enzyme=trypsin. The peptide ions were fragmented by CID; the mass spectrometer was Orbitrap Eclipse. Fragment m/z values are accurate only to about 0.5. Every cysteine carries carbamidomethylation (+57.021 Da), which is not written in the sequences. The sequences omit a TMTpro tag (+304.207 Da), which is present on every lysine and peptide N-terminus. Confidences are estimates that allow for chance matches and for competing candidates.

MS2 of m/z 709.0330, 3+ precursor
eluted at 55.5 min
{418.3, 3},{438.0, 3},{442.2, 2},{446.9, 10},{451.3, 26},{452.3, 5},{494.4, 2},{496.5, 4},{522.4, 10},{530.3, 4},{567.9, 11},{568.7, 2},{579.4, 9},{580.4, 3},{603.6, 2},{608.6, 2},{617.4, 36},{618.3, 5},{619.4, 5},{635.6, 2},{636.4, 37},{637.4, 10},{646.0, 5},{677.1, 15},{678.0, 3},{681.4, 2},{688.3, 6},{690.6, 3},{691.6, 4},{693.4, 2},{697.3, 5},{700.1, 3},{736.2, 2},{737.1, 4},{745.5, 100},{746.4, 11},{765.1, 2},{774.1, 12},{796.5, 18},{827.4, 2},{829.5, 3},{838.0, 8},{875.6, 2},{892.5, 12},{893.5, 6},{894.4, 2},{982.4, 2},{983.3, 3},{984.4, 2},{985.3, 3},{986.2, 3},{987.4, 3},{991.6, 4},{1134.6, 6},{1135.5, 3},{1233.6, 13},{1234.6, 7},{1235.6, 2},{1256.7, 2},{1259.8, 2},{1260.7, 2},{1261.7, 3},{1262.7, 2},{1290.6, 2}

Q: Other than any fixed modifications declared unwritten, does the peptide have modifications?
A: No.

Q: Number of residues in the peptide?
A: 13 amino acid residues.

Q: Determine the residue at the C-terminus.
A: Lysine [K].

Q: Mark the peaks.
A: 418.3 -> y5++, 446.9 -> y6++, 451.3 -> y1, 452.3 -> y1 13C, 496.5 -> y7++, 567.9 -> b6++, 579.4 -> y2, 580.4 -> y2 13C, 617.4 -> b7++, 636.4 -> y3, 637.4 -> y3 13C, 646.0 -> b8++, 745.5 -> b10++, 774.1 -> b11++, 827.4 -> b4, 838.0 -> b12++, 875.6 -> y6-NH3, 892.5 -> y6, 893.5 -> y6 13C, 987.4 -> b5, 991.6 -> y7, 1134.6 -> b6, 1135.5 -> b6 13C, 1233.6 -> b7, 1234.6 -> b7 13C, 1290.6 -> b8

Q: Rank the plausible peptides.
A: {"TFCNCFVGQAGQK": "99%"}

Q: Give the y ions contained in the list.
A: y1, y2, y3, y5, y6 and y7.